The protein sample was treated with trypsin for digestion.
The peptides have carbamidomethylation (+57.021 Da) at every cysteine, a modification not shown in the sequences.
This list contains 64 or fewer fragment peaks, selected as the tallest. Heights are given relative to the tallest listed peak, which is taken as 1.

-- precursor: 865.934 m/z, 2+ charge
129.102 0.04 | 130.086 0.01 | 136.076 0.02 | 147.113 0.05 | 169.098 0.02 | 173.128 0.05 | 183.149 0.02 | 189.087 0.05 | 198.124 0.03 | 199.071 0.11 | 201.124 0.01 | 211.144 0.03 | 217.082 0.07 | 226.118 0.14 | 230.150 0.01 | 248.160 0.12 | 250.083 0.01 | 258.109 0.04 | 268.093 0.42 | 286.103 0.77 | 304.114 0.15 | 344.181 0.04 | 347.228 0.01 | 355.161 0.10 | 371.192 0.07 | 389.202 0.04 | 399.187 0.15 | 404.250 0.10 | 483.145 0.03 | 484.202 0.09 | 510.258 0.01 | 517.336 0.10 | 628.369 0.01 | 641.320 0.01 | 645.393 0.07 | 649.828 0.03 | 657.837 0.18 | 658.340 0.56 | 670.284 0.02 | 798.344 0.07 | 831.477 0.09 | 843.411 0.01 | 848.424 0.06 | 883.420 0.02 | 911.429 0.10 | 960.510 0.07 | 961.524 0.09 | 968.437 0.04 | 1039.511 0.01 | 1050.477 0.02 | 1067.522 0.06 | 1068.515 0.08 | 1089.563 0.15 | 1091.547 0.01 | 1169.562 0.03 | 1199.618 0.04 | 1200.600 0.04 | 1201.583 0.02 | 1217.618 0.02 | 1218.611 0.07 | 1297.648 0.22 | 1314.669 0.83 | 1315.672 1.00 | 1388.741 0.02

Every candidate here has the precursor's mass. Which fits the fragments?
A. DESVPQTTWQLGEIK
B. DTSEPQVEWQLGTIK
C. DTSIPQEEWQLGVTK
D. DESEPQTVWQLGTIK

Answer: C

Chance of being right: 0.99
Peak assignments: 129.102 y1-H2O+, 130.086 y1-NH3+, 147.113 y1+, 173.128 internal SI-CO, 183.149 internal IP-CO, 189.087 a2+, 198.124 internal PQ-CO, 199.071 b2-H2O+, 201.124 internal SI, 211.144 internal IP, 217.082 b2+, 226.118 internal PQ, 230.150 y2-H2O+, 248.160 y2+, 258.109 internal QE, 286.103 b3-H2O+, 304.114 b3+, 347.228 y3+, 355.161 internal PQE, 399.187 b4-H2O+, 404.250 y4+, 484.202 internal PQEE, 517.336 y5+, 628.369 y6-NH3+, 645.393 y6+, 657.837 y11++, 670.284 internal PQEEW, 798.344 internal PQEEWQ, 831.477 y7+, 960.510 y8+, 1089.563 y9+, 1199.618 y10-H2O+, 1200.600 y10-NH3+, 1217.618 y10+, 1297.648 y11-NH3+, 1314.669 y11+, 1315.672 y11+ 13C